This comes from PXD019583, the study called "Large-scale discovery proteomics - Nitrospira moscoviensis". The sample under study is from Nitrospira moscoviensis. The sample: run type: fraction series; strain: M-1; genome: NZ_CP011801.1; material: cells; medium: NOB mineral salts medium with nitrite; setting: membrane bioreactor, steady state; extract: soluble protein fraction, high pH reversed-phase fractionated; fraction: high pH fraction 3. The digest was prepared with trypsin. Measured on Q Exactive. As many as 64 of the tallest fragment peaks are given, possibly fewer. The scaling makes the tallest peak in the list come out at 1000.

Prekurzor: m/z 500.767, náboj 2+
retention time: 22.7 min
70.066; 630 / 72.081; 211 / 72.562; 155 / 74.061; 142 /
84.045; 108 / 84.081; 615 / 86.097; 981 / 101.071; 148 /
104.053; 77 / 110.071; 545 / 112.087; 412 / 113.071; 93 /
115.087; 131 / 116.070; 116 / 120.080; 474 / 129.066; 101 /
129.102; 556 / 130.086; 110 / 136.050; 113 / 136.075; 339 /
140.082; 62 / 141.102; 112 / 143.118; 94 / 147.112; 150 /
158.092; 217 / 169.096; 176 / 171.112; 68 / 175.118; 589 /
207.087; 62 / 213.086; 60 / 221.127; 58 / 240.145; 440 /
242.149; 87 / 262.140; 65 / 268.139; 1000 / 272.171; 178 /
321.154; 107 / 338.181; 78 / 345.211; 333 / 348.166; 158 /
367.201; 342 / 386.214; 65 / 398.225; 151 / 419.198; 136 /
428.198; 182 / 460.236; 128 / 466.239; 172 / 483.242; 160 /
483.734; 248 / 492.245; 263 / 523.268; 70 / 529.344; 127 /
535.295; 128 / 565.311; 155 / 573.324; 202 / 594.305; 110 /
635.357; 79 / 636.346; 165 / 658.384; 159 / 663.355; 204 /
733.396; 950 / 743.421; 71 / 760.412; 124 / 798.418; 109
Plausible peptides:
#1 (pyro)-QRPAVQYR - almost certain, 99%
Modified residues: cyclisation to pyroglutamate on the N-terminus | Molecular formula: C44H69N15O12 | Theoretical neutral mass: 999.5250 Da | Bonds covered: 6 of 7 | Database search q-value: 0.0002 | Organism: Nitrospira moscoviensis | Neutral mass: 999.519 Da | Order not fixed by the main ion series: Q1-R2
Peak labels:
70.066; 630 P immonium / 72.081; 211 V immonium / 72.562; 155 none / 74.061; 142 none /
84.045; 108 a1 / 84.081; 615 none / 86.097; 981 none / 101.071; 148 Q immonium /
104.053; 77 none / 110.071; 545 none / 112.087; 412 R-NH3 immonium / 113.071; 93 none /
115.087; 131 none / 116.070; 116 none / 120.080; 474 none / 129.066; 101 none /
129.102; 556 none / 130.086; 110 none / 136.050; 113 none / 136.075; 339 Y immonium /
140.082; 62 none / 141.102; 112 PA-CO internal / 143.118; 94 AV-CO internal / 147.112; 150 none /
158.092; 217 y1-NH3 / 169.096; 176 PA internal / 171.112; 68 AV internal / 175.118; 589 y1 /
207.087; 62 none / 213.086; 60 none / 221.127; 58 none / 240.145; 440 a2 /
242.149; 87 none / 262.140; 65 none / 268.139; 1000 b2 / 272.171; 178 none /
321.154; 107 y2-NH3 / 338.181; 78 y2 / 345.211; 333 none / 348.166; 158 b3-NH3 /
367.201; 342 y6++ / 386.214; 65 none / 398.225; 151 none / 419.198; 136 b4-NH3 /
428.198; 182 none / 460.236; 128 none / 466.239; 172 y3 / 483.242; 160 none /
483.734; 248 none / 492.245; 263 none / 523.268; 70 none / 529.344; 127 none /
535.295; 128 b5 / 565.311; 155 y4 / 573.324; 202 none / 594.305; 110 none /
635.357; 79 a6 / 636.346; 165 y5 / 658.384; 159 none / 663.355; 204 b6 /
733.396; 950 y6 / 743.421; 71 none / 760.412; 124 none / 798.418; 109 none